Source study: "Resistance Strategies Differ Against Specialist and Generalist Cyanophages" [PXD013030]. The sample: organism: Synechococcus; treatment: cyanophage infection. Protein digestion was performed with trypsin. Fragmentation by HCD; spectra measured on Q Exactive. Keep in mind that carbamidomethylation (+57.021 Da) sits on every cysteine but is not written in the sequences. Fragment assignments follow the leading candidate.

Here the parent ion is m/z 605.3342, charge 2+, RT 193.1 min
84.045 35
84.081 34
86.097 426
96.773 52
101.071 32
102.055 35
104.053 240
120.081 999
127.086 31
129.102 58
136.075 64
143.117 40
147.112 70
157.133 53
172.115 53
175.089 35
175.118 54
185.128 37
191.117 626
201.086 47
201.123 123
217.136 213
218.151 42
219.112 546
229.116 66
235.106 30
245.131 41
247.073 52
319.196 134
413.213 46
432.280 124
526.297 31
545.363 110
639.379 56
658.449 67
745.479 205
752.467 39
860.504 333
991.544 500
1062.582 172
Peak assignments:
  147.112 y1 +K
  218.151 y2 +A
  319.196 y3 +T
  432.280 y4 +L
  545.363 y5 +L
  658.449 y6 +L
  745.479 y7 +S
  860.504 y8 +D
  991.544 y9 +M
  1062.582 y10 +A
  219.112 b2 +FA
  129.102 y1-H2O
  201.123 y2-NH3
  191.117 a2
  247.073 int MD
  84.081 immonium K-NH3
  86.097 immonium L/I
  104.053 immonium M
  120.081 immonium F
Candidate: FAMDSLLLTAK, 90%
PTMs: none; Formula: C55H92N12O16S; Monoisotopic mass: 1208.6475 Da; Error: +5.2 ppm; Cleavages seen: 10 of 10; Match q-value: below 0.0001; Stretches of unproven order: none